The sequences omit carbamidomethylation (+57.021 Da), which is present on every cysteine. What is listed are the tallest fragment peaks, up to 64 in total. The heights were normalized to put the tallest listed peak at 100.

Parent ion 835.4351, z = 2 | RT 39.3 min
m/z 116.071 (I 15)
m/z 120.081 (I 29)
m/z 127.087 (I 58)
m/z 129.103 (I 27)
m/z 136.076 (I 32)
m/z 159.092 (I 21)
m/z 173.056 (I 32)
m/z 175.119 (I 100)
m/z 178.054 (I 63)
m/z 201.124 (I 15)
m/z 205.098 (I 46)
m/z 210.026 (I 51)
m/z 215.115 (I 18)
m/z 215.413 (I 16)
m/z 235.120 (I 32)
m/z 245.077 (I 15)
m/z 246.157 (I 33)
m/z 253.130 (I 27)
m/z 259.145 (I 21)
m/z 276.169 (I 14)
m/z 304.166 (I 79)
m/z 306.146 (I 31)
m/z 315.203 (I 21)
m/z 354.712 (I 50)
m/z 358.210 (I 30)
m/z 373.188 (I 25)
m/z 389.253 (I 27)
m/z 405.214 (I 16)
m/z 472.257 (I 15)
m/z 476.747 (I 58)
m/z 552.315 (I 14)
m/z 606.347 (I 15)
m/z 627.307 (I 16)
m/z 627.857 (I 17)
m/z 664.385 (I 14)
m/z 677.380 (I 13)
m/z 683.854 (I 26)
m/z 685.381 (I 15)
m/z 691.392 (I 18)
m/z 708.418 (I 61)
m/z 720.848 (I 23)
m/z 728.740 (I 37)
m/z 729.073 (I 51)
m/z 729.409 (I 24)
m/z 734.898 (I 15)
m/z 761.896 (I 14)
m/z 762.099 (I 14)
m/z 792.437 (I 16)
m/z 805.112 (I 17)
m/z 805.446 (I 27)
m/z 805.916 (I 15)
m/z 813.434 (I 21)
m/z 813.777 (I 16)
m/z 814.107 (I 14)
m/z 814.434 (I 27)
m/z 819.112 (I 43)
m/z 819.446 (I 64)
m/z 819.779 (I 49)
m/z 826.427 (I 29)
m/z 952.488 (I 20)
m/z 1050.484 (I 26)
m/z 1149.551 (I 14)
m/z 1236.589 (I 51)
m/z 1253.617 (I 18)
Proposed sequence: FGVISVDEDYRITR 0.99
Modifications: none
Elemental formula: C74H116N20O24
Theoretical neutral mass: 1668.8471 Da
Share of listed intensity explained: 36%
Bonds covered: 9 of 13
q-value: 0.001
Protein: Glucose-1-phosphate adenylyltransferase (glgC, A0A0S4KXV4)
Location: 162-175
Residues the ladder does not order: S5-D7, E8-D9, Y10-R11
Identified fragments:
m/z 116.071 (I 15) none
m/z 120.081 (I 29) Imm-F
m/z 127.087 (I 58) none
m/z 129.103 (I 27) none
m/z 136.076 (I 32) Imm-Y
m/z 159.092 (I 21) none
m/z 173.056 (I 32) none
m/z 175.119 (I 100) y1
m/z 178.054 (I 63) none
m/z 201.124 (I 15) none
m/z 205.098 (I 46) b2
m/z 210.026 (I 51) none
m/z 215.115 (I 18) none
m/z 215.413 (I 16) none
m/z 235.120 (I 32) none
m/z 245.077 (I 15) none
m/z 246.157 (I 33) none
m/z 253.130 (I 27) none
m/z 259.145 (I 21) none
m/z 276.169 (I 14) y2
m/z 304.166 (I 79) b3
m/z 306.146 (I 31) none
m/z 315.203 (I 21) none
m/z 354.712 (I 50) none
m/z 358.210 (I 30) none
m/z 373.188 (I 25) none
m/z 389.253 (I 27) y3
m/z 405.214 (I 16) none
m/z 472.257 (I 15) none
m/z 476.747 (I 58) y7²⁺
m/z 552.315 (I 14) none
m/z 606.347 (I 15) none
m/z 627.307 (I 16) y10²⁺
m/z 627.857 (I 17) none
m/z 664.385 (I 14) none
m/z 677.380 (I 13) none
m/z 683.854 (I 26) y11²⁺
m/z 685.381 (I 15) none
m/z 691.392 (I 18) y5-NH3
m/z 708.418 (I 61) y5
m/z 720.848 (I 23) none
m/z 728.740 (I 37) none
m/z 729.073 (I 51) none
m/z 729.409 (I 24) none
m/z 734.898 (I 15) none
m/z 761.896 (I 14) y13²⁺
m/z 762.099 (I 14) none
m/z 792.437 (I 16) none
m/z 805.112 (I 17) none
m/z 805.446 (I 27) none
m/z 805.916 (I 15) none
m/z 813.434 (I 21) none
m/z 813.777 (I 16) none
m/z 814.107 (I 14) none
m/z 814.434 (I 27) none
m/z 819.112 (I 43) none
m/z 819.446 (I 64) none
m/z 819.779 (I 49) none
m/z 826.427 (I 29) precursor-H2O²⁺
m/z 952.488 (I 20) y7
m/z 1050.484 (I 26) y8-NH3
m/z 1149.551 (I 14) y9-NH3
m/z 1236.589 (I 51) y10-NH3
m/z 1253.617 (I 18) y10

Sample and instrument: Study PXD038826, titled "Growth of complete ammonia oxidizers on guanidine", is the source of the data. This one is from Candidatus Nitrospira inopinata. Digestion enzyme: trypsin. Instrument: Q Exactive HF; fragmentation: HCD.